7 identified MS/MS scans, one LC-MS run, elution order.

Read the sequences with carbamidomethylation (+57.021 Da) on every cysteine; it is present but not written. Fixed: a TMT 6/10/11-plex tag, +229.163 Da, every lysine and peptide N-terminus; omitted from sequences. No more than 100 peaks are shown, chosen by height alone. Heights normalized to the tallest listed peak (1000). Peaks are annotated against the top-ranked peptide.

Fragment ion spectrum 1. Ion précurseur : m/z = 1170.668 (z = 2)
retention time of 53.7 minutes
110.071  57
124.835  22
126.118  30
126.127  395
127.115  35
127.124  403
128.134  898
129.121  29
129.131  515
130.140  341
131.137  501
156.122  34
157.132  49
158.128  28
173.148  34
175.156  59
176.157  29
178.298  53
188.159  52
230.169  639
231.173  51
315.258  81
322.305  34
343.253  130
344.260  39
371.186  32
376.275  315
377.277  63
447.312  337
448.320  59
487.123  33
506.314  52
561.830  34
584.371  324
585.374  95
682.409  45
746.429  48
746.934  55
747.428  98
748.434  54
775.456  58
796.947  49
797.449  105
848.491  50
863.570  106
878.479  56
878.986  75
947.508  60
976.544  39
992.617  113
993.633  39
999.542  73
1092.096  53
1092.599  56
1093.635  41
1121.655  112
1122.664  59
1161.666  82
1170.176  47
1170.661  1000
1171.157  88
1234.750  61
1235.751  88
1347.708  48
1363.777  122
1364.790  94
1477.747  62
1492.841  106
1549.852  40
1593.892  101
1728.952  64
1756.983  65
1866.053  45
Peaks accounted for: 376.275 [y1 +K], 447.312 [y2 +A], 584.371 [y3 +H], 747.428 [y4 +Y], 848.491 [y5 +T], 976.544 [y6 +Q], 1347.708 [y9 +ELE], 343.253 [b1 +L], 506.314 [b2 +Y], 863.570 [b3 +K], 992.617 [b4 +E], 1121.655 [b5 +E], 1234.750 [b6 +L], 1363.777 [b7 +E], 682.409 [b7++], 746.429 [b8++ +Q], 796.947 [b9++ +T], 878.479 [b10++ +Y], 315.258 [a1], 1161.666 [prec-NH3++], 110.071 [imm H], 230.169 [whole tag], 126.118 [reporter ion], 126.127 [reporter ion], 127.124 [reporter ion], 128.134 [reporter ion], 129.131 [reporter ion], 130.140 [reporter ion], 131.137 [reporter ion], 231.173 [whole tag 13C], 344.260 [b1 13C], 377.277 [y1 13C], 448.320 [y2 13C], 585.374 [y3 13C], 746.934 [b8++ 13C], 748.434 [y4 13C], 797.449 [b9++ 13C], 878.986 [b10++ 13C], 1122.664 [b5 13C], 1235.751 [b6 13C], 1364.790 [b7 13C]
Matches:
1) LYKEELEQTYHAK selected as M+1, 99%

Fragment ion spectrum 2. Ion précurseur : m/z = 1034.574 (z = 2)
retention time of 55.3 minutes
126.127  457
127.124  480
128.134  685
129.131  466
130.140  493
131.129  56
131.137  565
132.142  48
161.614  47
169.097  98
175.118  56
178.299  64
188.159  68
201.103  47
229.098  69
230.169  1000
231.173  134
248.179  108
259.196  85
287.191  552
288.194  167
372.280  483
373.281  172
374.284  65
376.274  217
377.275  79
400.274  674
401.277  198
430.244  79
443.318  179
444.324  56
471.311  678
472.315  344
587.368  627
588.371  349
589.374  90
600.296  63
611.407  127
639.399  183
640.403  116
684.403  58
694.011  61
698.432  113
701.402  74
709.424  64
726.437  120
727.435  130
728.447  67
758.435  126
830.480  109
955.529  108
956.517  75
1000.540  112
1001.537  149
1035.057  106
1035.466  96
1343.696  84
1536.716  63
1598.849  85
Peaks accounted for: 376.274 [y1 +K], 587.368 [y3 +PN], 701.402 [y4 +N], 758.435 [y5 +G], 1000.540 [y8 +GNA], 287.191 [b1 +G], 400.274 [b2 +I], 471.311 [b3 +A], 639.399 [b5 +PA], 726.437 [b6 +S], 259.196 [a1], 372.280 [a2], 443.318 [a3], 611.407 [a5], 698.432 [a6], 169.097 [internal AP], 201.103 [internal PM-CO], 229.098 [internal PM], 230.169 [whole tag], 126.127 [reporter ion], 127.124 [reporter ion], 128.134 [reporter ion], 129.131 [reporter ion], 130.140 [reporter ion], 131.137 [reporter ion], 132.142 [reporter ion 13C], 231.173 [whole tag 13C], 288.194 [b1 13C], 373.281 [a2 13C], 374.284 [a2 13C2], 377.275 [y1 13C], 401.277 [b2 13C], 444.324 [a3 13C], 472.315 [b3 13C], 588.371 [y3 13C], 589.374 [y3 13C2], 640.403 [b5 13C], 727.435 [b6 13C], 1001.537 [y8 13C]
Matches:
1) GIAPASPMLGNAGNPNK selected as M+1, 99%

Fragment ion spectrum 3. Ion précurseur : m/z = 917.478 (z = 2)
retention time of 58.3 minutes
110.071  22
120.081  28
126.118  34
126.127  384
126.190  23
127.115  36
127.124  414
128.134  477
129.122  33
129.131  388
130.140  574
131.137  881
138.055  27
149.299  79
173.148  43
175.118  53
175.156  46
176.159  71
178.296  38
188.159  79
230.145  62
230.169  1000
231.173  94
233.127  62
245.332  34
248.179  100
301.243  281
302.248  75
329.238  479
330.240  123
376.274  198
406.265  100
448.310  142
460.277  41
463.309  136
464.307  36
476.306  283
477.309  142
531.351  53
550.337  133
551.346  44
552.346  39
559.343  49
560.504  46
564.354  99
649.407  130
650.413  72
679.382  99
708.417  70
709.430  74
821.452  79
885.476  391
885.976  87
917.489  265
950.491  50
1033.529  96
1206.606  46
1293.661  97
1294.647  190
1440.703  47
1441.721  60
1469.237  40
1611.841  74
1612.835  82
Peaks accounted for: 376.274 [y1 +K], 463.309 [y2 +S], 550.337 [y3 +S], 649.407 [y4 +V], 821.452 [y6 +GD], 950.491 [y7 +E], 329.238 [b1 +V], 476.306 [b2 +F], 1033.529 [y8-CH4SO], 301.243 [a1], 448.310 [a2], 120.081 [imm F], 230.169 [whole tag], 126.118 [reporter ion], 126.127 [reporter ion], 127.124 [reporter ion], 128.134 [reporter ion], 129.131 [reporter ion], 130.140 [reporter ion], 131.137 [reporter ion], 231.173 [whole tag 13C], 302.248 [a1 13C], 330.240 [b1 13C], 464.307 [y2 13C], 477.309 [b2 13C], 650.413 [y4 13C]
Matches:
1) VFPYM[Oxidation]EGDVSSK selected as M+1, 98%

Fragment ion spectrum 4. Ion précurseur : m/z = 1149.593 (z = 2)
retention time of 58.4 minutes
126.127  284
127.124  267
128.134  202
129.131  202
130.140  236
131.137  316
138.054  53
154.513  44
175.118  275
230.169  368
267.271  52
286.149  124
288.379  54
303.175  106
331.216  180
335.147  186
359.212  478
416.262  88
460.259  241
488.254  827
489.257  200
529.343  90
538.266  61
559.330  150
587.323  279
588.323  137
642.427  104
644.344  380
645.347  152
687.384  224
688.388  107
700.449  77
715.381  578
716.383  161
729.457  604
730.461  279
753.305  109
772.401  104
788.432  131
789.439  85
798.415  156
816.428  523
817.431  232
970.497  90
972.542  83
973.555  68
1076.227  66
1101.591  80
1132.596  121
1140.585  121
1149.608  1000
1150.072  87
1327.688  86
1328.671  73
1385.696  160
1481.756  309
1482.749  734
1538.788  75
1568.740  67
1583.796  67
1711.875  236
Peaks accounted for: 175.118 [y1 +R], 303.175 [y2 +Q], 416.262 [y3 +L], 529.343 [y4 +L], 642.427 [y5 +L], 729.457 [y6 +S], 972.542 [y8 +QD], 1101.591 [y9 +E], 1327.688 [y11 +PE], 1481.756 [y13 +PG], 359.212 [b1 +E], 488.254 [b2 +E], 587.323 [b3 +V], 644.344 [b4 +G], 715.381 [b5 +A], 816.428 [b6 +T], 970.497 [b8 +PG], 1568.740 [b13], 286.149 [y2-NH3], 798.415 [b6-H2O], 331.216 [a1], 460.259 [a2], 559.330 [a3], 687.384 [a5], 788.432 [a6], 1140.585 [prec-NH3++], 230.169 [whole tag], 126.127 [reporter ion], 127.124 [reporter ion], 128.134 [reporter ion], 129.131 [reporter ion], 130.140 [reporter ion], 131.137 [reporter ion], 489.257 [b2 13C], 588.323 [b3 13C], 645.347 [b4 13C], 688.388 [a5 13C], 716.383 [b5 13C], 730.461 [y6 13C], 789.439 [a6 13C], 817.431 [b6 13C], 1482.749 [y13 13C]
Matches:
1) EEVGATPGPEEQDSLLLQR selected as M+1, 99%

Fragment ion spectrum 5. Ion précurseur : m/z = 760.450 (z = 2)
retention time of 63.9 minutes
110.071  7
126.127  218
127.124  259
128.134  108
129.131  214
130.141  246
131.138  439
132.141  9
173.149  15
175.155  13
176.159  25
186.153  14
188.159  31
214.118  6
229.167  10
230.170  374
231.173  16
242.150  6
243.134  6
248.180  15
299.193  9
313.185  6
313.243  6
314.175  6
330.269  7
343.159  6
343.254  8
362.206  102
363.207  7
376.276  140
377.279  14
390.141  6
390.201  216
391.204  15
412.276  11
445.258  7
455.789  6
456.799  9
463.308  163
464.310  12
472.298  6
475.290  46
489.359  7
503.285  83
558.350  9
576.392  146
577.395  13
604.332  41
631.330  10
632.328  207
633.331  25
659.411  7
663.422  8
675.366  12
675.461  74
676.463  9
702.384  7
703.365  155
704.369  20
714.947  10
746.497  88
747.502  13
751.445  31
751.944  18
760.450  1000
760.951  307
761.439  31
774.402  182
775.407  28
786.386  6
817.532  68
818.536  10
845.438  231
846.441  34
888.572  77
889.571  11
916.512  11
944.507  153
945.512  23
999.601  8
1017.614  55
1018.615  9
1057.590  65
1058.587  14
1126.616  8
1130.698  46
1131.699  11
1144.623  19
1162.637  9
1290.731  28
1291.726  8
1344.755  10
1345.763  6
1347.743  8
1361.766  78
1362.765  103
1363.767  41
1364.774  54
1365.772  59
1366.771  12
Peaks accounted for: 376.276 [y1 +K], 463.308 [y2 +S], 576.392 [y3 +L], 675.461 [y4 +V], 746.497 [y5 +A], 817.532 [y6 +A], 888.572 [y7 +A], 1017.614 [y8 +E], 1130.698 [y9 +L], 390.201 [b1 +C], 503.285 [b2 +L], 632.328 [b3 +E], 703.365 [b4 +A], 774.402 [b5 +A], 845.438 [b6 +A], 944.507 [b7 +V], 1057.590 [b8 +L], 1144.623 [b9 +S], 999.601 [y8-H2O], 1126.616 [b9-H2O], 362.206 [a1], 475.290 [a2], 604.332 [a3], 675.366 [a4], 916.512 [a7], 751.445 [prec-H2O++], 760.450 [prec++], 214.118 [internal AAA], 242.150 [internal AAV], 243.134 [internal LE], 313.185 [internal AAAV], 343.159 [internal EAAA], 230.170 [whole tag], 126.127 [reporter ion], 127.124 [reporter ion], 128.134 [reporter ion], 129.131 [reporter ion], 130.141 [reporter ion], 131.138 [reporter ion], 132.141 [reporter ion 13C], 231.173 [whole tag 13C], 363.207 [a1 13C], 377.279 [y1 13C], 391.204 [b1 13C], 464.310 [y2 13C], 577.395 [y3 13C], 633.331 [b3 13C], 676.463 [y4 13C], 704.369 [b4 13C], 747.502 [y5 13C], 751.944 [prec-H2O++ 13C], 760.951 [prec++ 13C], 775.407 [b5 13C], 818.536 [y6 13C], 846.441 [b6 13C], 889.571 [y7 13C], 945.512 [b7 13C], 1018.615 [y8 13C], 1058.587 [b8 13C], 1131.699 [y9 13C]
Matches:
1) CLEAAAVLSK, 99%

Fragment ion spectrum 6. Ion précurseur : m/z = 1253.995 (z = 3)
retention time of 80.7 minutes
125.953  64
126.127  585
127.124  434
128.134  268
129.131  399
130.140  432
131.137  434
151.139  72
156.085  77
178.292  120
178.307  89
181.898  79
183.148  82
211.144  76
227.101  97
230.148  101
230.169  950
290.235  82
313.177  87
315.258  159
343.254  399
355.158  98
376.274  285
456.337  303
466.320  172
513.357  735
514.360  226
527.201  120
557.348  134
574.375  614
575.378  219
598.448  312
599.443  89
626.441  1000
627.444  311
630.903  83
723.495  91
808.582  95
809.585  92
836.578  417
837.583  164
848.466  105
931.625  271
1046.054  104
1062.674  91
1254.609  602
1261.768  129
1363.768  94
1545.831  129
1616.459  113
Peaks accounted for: 376.274 [y1 +K], 574.375 [y3 +PT], 931.625 [y4 +K], 466.320 [y4++], 630.903 [y7++ +SLE], 343.254 [b1 +L], 456.337 [b2 +L], 513.357 [b3 +G], 626.441 [b4 +L], 723.495 [b5 +P], 836.578 [b6 +L], 1062.674 [b8 +PE], 557.348 [y3-NH3], 315.258 [a1], 598.448 [a4], 808.582 [a6], 183.148 [internal LP-CO], 211.144 [internal LP], 227.101 [internal PE], 355.158 [internal PEQ], 230.169 [whole tag], 126.127 [reporter ion], 127.124 [reporter ion], 128.134 [reporter ion], 129.131 [reporter ion], 130.140 [reporter ion], 131.137 [reporter ion], 514.360 [b3 13C], 575.378 [y3 13C], 627.444 [b4 13C], 809.585 [a6 13C], 837.583 [b6 13C]
Matches:
1) LLGLPLPEQGDQDGSQEEEM[Oxidation]SSLEKPTK selected as M+1, 85%
2) none of these, 15%

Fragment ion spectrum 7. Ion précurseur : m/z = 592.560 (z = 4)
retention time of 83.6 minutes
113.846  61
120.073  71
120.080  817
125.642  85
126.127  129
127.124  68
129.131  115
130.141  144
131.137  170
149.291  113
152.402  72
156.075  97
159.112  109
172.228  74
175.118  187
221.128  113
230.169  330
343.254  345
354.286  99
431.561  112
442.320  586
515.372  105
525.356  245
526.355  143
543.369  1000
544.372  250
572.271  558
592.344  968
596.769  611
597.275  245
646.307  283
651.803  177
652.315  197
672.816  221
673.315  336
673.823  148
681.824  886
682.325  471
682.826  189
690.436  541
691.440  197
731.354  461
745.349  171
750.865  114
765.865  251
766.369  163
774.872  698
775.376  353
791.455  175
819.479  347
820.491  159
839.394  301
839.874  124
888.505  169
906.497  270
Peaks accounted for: 175.118 [y1 +R], 596.769 [y10++], 646.307 [y11++ +V], 681.824 [y12++ +A], 731.354 [y13++ +V], 774.872 [y14++ +S], 839.394 [y15++ +E], 343.254 [b1 +L], 442.320 [b2 +V], 543.369 [b3 +T], 690.436 [b4 +F], 819.479 [b5 +E], 672.816 [y12-H2O++], 673.315 [y12-NH3++], 765.865 [y14-H2O++], 525.356 [b3-H2O], 888.505 [b6-H2O], 515.372 [a3], 120.080 [imm F], 230.169 [whole tag], 126.127 [reporter ion], 127.124 [reporter ion], 129.131 [reporter ion], 130.141 [reporter ion], 131.137 [reporter ion], 526.355 [b3-H2O 13C], 544.372 [b3 13C], 597.275 [y10++ 13C], 673.823 [y12-NH3++ 13C], 682.325 [y12++ 13C], 682.826 [y12++ 13C2], 691.440 [b4 13C], 766.369 [y14-H2O++ 13C], 775.376 [y14++ 13C]
Matches:
1) LVTFESVAVPLQQGAEQQR + a calcium ion in place of two protons (+37.947 Da) (site open), 90%

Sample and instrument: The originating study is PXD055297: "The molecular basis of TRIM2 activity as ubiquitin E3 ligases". Organisms in this study: Homo sapiens and Mus musculus. Experimental condition: method: TMT isobaric labelling, high pH reversed-phase fractionation, nanoLC-MS/MS DDA; fraction: fraction 3. Enzymatic digestion was performed using trypsin. Peptides were fragmented with HCD.